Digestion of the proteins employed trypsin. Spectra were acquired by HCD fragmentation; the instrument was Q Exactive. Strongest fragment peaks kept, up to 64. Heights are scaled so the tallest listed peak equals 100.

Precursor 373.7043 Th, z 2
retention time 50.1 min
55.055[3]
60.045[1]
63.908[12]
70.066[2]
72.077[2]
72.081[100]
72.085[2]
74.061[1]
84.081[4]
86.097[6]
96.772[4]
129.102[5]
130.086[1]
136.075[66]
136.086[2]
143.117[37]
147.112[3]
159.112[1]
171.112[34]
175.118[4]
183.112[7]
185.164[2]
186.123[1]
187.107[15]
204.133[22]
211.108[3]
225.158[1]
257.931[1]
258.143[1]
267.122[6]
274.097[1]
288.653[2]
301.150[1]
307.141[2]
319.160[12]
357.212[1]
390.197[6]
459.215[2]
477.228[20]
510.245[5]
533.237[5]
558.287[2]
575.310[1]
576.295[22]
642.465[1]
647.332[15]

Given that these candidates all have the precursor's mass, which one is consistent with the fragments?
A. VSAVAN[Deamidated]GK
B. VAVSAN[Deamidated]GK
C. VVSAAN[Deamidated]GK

Select B (VAVSAN[Deamidated]GK).

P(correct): 99%
Interpreted peaks:
60.045	imm S
72.081	imm V
84.081	imm K-NH3
129.102	y1-H2O+
130.086	y1-NH3+
143.117	a2+
147.112	y1+
171.112	b2+
186.123	y2-H2O+
187.107	y2-NH3+
204.133	y2+
258.143	internal-AVS
288.653	y6++
301.150	y3-H2O+
319.160	y3+
357.212	b4+
390.197	y4+
459.215	y5-H2O+
477.228	y5+
558.287	y6-H2O+
576.295	y6+
647.332	y7+